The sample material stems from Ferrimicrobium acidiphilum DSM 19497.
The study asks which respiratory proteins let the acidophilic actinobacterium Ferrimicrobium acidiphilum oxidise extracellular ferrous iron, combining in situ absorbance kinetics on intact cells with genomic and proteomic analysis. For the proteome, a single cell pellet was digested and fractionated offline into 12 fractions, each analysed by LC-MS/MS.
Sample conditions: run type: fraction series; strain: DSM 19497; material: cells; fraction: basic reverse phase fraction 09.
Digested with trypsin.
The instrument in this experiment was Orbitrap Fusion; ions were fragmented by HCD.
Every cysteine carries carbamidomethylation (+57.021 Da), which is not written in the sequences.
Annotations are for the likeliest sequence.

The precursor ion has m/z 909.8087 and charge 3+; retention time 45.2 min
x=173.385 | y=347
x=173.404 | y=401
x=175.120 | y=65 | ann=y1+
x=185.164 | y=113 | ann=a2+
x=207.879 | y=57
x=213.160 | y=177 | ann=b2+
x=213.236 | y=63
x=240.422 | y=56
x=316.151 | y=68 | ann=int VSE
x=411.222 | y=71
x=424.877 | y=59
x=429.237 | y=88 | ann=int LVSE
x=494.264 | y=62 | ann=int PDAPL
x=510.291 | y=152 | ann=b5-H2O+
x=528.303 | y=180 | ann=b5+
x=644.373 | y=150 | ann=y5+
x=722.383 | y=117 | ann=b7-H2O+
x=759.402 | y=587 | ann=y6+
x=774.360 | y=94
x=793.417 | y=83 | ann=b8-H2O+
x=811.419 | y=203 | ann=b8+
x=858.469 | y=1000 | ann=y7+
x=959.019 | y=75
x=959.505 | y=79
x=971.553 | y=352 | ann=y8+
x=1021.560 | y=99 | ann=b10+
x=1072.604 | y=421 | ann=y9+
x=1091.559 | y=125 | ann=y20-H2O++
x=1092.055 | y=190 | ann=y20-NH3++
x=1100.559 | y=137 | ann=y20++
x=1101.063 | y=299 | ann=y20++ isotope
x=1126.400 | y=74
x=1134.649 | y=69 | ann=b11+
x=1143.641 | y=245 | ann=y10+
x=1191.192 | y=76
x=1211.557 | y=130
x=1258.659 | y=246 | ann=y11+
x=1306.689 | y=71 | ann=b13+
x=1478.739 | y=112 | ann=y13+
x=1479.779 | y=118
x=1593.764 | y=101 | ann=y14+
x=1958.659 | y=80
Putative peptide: VLVSEPDAPLLDGYDATLVDNELIR, very high
Elemental formula: C121H195N29O42
Matched intensity: 76%
Bond coverage: 15 of 24
Source protein: Putative metallo-hydrolase (FEAC_01170, A0A0D8FY33)
Location: 82-106
Order not fixed by the main ion series: V1-L2, V3-E5, P6-A8, P9-L10, N21-I24